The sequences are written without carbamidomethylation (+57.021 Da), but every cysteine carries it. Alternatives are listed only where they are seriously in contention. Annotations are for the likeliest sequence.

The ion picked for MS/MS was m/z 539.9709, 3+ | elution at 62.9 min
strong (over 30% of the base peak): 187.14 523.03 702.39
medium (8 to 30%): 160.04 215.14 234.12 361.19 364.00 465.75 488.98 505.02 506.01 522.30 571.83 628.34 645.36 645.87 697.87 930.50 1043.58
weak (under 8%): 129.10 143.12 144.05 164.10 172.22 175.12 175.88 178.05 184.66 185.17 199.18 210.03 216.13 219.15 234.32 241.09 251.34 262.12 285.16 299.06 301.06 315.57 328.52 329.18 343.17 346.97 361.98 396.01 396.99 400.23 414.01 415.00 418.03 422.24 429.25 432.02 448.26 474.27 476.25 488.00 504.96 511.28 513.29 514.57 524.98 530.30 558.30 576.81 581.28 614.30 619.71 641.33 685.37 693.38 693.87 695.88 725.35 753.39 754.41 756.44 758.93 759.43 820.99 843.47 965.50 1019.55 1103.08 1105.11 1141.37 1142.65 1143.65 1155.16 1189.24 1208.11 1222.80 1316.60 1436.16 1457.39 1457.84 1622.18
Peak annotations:
ion	m/z
y1+	175.12
y5+	628.34
y6+	756.44
y7+	843.47
y7++	422.24
y8+	930.50
y8++	465.75
y9+	1043.58
y9++	522.30
y10+	1142.65
y10++	571.83
y11++	645.36
y12++	702.39
y13++	758.93
b2+	215.14
b3+	329.18
b4+	476.25
y9-H2O++	513.29
y12-H2O++	693.38
y12-NH3++	693.87
a2+	187.14
a4+	448.26
internal-SK	216.13
internal-NF-CO	234.12
internal-NF	262.12
internal-NFV	361.19
internal-LNFV	474.27
y11++ iso1	645.87
y13++ iso1	759.43
y10+ iso1	1143.65
Interpretation: TLNFVISSKPQLDR - high
Mods: none
Molecular formula: C72H120N20O22
Precursor mass error: +1.4 ppm
Cleavages seen: 10 of 13
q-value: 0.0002
Source protein: glutamine synthetase (glnA, A0A916NW37)
Residues: 54-67
Species: Dehalococcoides mccartyi
Observed mass: 1616.891 Da
Order not fixed by the main ion series: P10-D13

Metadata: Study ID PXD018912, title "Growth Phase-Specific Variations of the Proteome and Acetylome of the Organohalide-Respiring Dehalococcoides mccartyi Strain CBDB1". Organism(s): Dehalococcoides mccartyi CBDB1. Protein digestion was performed with trypsin.